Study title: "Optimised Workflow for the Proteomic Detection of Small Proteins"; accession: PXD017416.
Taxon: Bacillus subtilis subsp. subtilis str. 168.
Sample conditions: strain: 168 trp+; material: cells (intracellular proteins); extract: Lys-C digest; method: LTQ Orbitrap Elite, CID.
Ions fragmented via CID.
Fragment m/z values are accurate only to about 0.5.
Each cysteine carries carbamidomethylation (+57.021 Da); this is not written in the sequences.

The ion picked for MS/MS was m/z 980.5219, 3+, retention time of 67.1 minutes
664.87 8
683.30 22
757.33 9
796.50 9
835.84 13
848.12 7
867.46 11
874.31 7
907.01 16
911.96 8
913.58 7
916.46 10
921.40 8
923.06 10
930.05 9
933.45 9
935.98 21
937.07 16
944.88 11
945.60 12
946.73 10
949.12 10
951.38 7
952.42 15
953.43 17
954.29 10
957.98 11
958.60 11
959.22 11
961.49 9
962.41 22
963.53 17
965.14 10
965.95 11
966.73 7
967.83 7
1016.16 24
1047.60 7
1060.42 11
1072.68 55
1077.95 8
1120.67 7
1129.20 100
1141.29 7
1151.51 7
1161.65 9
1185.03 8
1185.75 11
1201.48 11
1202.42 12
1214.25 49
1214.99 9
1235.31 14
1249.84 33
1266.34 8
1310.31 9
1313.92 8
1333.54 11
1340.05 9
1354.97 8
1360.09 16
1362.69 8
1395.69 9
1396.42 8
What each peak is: 1129.20 -> y(19) 2+, 1072.68 -> y(18) 2+, 1214.25 -> y(21) 2+, 1249.84 -> y(22) 2+, 1016.16 -> y(17) 2+, 683.30 -> b(7), 1185.75 -> y(20) 2+, 796.50 -> b(8), 1313.92 -> y(23) 2+, 967.83 -> y(16) 2+, 913.58 -> b(17) 2+
ID: (+26)-TADQAGLIIPVEISVYEDRSFTFITK
Est. probability: 30%
Precursor neutral mass: 2938.544 Da